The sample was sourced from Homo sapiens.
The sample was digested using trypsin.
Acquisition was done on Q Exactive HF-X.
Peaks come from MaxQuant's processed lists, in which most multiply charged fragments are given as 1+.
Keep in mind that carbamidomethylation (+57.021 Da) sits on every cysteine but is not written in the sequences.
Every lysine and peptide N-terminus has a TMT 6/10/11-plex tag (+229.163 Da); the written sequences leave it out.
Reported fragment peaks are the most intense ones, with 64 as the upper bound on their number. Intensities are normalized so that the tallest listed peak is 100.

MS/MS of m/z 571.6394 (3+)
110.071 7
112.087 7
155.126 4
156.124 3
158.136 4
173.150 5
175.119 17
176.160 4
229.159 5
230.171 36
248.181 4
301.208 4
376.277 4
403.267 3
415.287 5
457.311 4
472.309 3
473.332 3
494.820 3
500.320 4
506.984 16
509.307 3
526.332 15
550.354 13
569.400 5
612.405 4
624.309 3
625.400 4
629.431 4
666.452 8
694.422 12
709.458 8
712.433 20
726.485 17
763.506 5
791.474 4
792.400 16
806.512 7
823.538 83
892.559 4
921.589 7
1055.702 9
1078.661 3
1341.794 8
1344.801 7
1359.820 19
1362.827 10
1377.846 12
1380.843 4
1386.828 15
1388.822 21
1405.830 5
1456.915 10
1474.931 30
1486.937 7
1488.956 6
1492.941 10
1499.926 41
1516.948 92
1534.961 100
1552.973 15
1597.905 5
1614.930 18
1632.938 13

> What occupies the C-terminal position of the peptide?
R (arginine).

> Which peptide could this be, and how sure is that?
{"ARS(+79.97)VS(+79.97)PPPKR": "firm, 99%"}

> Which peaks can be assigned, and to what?
175.119 -> y(1), 629.431 -> y(3), 726.485 -> y(4), 823.538 -> y(5), 301.208 -> b(1), 457.311 -> b(2), 229.159 -> b(2)(2+), 624.309 -> b(3), 612.405 -> y(3)-NH3, 709.458 -> y(4)-NH3, 806.512 -> y(5)-NH3, 892.559 -> y(6)-H3PO4, 526.332 -> b(3)-H3PO4, 625.400 -> b(4)-H3PO4, 792.400 -> b(5)-H3PO4, 112.087 -> imm R-NH3, 230.171 -> whole tag